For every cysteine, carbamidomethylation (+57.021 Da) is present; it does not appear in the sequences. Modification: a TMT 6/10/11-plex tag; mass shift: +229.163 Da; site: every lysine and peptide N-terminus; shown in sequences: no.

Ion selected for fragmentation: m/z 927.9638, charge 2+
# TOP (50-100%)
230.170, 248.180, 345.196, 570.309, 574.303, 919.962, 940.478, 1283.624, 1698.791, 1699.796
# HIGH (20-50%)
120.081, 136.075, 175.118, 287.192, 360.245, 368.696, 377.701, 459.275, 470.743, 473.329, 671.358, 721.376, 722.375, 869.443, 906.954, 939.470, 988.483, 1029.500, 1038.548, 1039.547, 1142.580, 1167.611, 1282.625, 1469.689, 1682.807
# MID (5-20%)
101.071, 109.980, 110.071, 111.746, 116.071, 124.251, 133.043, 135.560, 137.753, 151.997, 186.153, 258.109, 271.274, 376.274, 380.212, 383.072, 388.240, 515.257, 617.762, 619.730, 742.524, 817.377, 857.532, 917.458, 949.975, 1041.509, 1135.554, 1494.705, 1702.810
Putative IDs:
1) GTADFFAVQYYTSR | 0.99
Calculated monoisotopic mass: 1853.9151 Da | Precursor error: -1.1 ppm | Intensity explained: 28% | Cleavages seen: 8 of 13 | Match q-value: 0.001 | Source protein: Glucosylceramidase beta 3 (gene/pseudogene) (GBA3, A0ABI7ZG03) | Residues: 299-312 | Organism: Felis catus | Precursor neutral mass: 1853.913 Da | Order taken from the database: F6-A7, Q9-S13
Matched peaks: 175.118 y1, 817.377 y6, 287.192 b1, 388.240 b2, 459.275 b3, 574.303 b4, 721.376 b5, 939.470 b7, 1038.548 b8, 360.245 a2, 101.071 imm Q, 120.081 imm F, 136.075 imm Y, 230.170 whole tag, 1039.547 b8 iso1

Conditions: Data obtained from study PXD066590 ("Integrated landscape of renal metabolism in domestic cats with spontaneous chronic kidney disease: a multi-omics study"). Taxon: Felis catus. The sample: material: kidney medulla. Enzyme: trypsin. The experiment used Orbitrap Fusion Lumos as its mass spectrometer.